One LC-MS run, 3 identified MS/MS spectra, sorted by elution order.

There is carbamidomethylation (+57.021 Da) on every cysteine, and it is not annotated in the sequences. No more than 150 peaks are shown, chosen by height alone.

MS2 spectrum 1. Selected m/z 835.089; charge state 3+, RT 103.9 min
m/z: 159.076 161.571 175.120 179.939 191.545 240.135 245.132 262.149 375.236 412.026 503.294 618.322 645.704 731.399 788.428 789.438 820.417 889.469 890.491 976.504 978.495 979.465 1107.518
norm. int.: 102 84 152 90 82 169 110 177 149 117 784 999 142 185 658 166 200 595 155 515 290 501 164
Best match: VSALNNEIAQASAEQSTGIDQISR selected as M+1 [90%]
Calculated monoisotopic mass: 2501.2358 Da
Protein match: Methyl-accepting chemotaxis protein (trg, Q6MJZ4)
Assignments: 618.322 is y5, 503.294 is y4, 788.428 is y7, 889.469 is y8, 976.504 is y9, 731.399 is y6, 262.149 is y2, 240.135 is b3-H2O, 789.438 is y7 iso1, 175.120 is y1, 375.236 is y3, 159.076 is internal SA

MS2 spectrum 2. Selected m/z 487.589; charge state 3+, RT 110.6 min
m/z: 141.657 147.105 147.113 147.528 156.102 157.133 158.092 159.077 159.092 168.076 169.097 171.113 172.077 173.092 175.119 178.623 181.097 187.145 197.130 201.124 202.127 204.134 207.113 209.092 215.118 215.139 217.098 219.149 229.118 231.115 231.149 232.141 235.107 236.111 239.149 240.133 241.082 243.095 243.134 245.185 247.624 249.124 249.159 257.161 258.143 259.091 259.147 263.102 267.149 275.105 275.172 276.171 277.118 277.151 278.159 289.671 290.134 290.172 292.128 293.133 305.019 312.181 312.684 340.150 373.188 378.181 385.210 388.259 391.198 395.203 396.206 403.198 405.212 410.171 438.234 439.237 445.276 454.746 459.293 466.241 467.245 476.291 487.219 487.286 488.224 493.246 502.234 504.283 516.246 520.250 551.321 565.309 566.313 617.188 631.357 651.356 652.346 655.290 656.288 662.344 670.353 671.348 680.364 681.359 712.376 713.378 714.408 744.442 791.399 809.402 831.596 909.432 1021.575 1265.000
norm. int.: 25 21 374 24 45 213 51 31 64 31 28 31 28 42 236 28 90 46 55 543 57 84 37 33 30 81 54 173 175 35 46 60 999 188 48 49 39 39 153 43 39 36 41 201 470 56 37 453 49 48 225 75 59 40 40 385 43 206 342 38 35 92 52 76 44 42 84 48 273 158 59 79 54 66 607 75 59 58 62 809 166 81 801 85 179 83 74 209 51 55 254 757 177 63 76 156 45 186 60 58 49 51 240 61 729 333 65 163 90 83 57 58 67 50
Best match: FKDIFEEIYQK selected as M+1 [99%]
Calculated monoisotopic mass: 1458.7395 Da
Protein match: Isocitrate dehydrogenase [NADP] (B9G79_01070, A0A1Z3N448)
Assignments: 438.234 is y3, 258.143 is y2-NH3, 147.113 is y1, 391.198 is b3, 551.321 is y4, 680.364 is y5, 275.172 is y2, 504.283 is b4, 257.161 is y2-H2O, 651.356 is b5, 791.399 is y6-H2O, 809.402 is y6, 476.291 is a4, 439.237 is y3 iso1, 276.171 is b2, 662.344 is y5-H2O, 909.432 is b7, 405.212 is y6 2+, 373.188 is b3-H2O, 259.147 is y2-NH3 iso1

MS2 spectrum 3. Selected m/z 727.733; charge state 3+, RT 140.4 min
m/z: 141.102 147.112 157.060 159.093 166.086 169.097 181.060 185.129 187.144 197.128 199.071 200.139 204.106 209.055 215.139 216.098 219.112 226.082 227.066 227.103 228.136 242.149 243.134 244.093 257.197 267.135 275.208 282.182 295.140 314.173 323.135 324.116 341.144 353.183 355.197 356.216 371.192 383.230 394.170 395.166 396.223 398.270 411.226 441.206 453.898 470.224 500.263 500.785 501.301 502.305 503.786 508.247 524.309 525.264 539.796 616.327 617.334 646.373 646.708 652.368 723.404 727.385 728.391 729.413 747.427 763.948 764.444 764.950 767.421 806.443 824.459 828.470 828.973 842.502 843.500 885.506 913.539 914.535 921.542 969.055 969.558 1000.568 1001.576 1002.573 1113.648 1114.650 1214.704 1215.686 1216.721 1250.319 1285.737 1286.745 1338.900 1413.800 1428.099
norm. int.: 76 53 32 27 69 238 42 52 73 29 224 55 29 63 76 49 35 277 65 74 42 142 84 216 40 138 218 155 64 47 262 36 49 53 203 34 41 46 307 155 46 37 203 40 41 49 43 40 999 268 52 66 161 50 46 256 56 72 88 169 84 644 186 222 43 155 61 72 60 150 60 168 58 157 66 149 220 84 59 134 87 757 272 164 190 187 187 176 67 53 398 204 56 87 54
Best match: ENPALELQATISALLDPEKK selected as M+1 [99%]
Calculated monoisotopic mass: 2179.1736 Da
Protein match: Uncharacterized protein (Bd0895, Q6MPG0)
Assignments: 501.301 is y4, 1000.568 is y9, 1285.737 is y12, 394.170 is b4-H2O, 226.082 is b2-H2O, 1001.576 is y9 iso1, 502.305 is y4 iso1, 323.135 is b3-H2O, 616.327 is y5, 169.097 is internal PA, 729.413 is y6, 913.539 is y8, 275.208 is y2, 244.093 is b2, 1286.745 is y12 iso1, 411.226 is internal PALE, 355.197 is internal PEK, 1113.648 is y10, 1214.704 is y11, 1114.650 is y10 iso1, 652.368 is internal PALELQ, 828.470 is y15 2+, 1002.573 is y9 iso2, 524.309 is internal PALEL, 842.502 is y7, 282.182 is internal PAL, 763.948 is y14 2+, 242.149 is y4-H2O 2+, 969.055 is y18 2+, 646.708 is y18 3+ iso1, 1413.800 is y13, 969.558 is y18 2+ iso1, 914.535 is y8 iso1, 243.134 is internal LE, 215.139 is internal TI, 141.102 is internal PA-CO, 227.103 is internal PE, 187.144 is internal TI-CO, 764.950 is y14 2+ iso2, 646.373 is y18 3+, 508.247 is b5-NH3, 843.500 is y7 iso1, 227.066 is b2-NH3, 764.444 is y14 2+ iso1, 828.973 is y15 2+ iso1, 617.334 is y5 iso1, 147.112 is y1, 353.183 is internal ELQ-H2O, 185.129 is internal AL, 525.264 is b5, 341.144 is b3, 216.098 is a2, 470.224 is internal DPEK, 314.173 is internal ALE, 396.223 is internal NPAL, 371.192 is internal ELQ, 257.197 is y2-H2O, 500.785 is y9 2+, 324.116 is b3-NH3, 356.216 is internal LEL, 197.128 is internal TI-H2O

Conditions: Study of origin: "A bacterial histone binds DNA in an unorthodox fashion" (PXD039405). Sample conditions: organism: Bdellovibrio bacteriovorus; material: cells; extract: whole cell extract; method: Q Exactive, HCD, 120 min gradient. The peptides result from digestion with trypsin. Fragmentation = HCD.